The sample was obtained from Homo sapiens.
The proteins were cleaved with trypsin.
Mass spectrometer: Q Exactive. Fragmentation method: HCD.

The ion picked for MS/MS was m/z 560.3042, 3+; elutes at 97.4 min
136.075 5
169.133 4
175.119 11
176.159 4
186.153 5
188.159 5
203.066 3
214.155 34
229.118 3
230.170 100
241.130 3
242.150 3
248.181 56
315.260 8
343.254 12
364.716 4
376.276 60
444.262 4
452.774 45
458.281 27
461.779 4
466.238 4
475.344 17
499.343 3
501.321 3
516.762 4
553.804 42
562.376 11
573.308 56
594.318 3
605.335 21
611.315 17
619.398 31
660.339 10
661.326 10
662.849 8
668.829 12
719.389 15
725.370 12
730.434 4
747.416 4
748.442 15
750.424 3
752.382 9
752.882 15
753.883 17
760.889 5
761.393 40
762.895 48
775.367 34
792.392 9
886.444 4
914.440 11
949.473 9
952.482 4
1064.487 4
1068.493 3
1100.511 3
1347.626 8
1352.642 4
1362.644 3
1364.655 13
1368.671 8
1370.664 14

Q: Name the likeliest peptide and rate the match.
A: [+229.1629]-LDDSDREGSVK[+229.1629]
Chance of being right: 99%

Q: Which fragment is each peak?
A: 376.276 (y1), 475.344 (y2), 562.376 (y3), 619.398 (y4), 748.442 (y5), 452.774 (y6++), 553.804 (y8++), 611.315 (y9++), 668.829 (y10++), 343.254 (b1), 458.281 (b2), 573.308 (b3), 660.339 (b4), 775.367 (b5), 466.238 (b6++), 730.434 (y5-H2O), 444.262 (y6-NH3++), 914.440 (b6-NH3), 1100.511 (b8-NH3), 315.260 (a1), 203.066 (DS internal), 230.170 (cleaved tag)

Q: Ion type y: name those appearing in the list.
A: y1, y2, y3, y4, y5, y6, y8, y9 and y10.

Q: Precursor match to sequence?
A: The theoretical value, m/z 560.3053, yields a relative error of -1.9 ppm.

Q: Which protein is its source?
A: Interferon-induced protein with tetratricopeptide repeats 5 (IFIT5, Q13325), residues 187 to 197.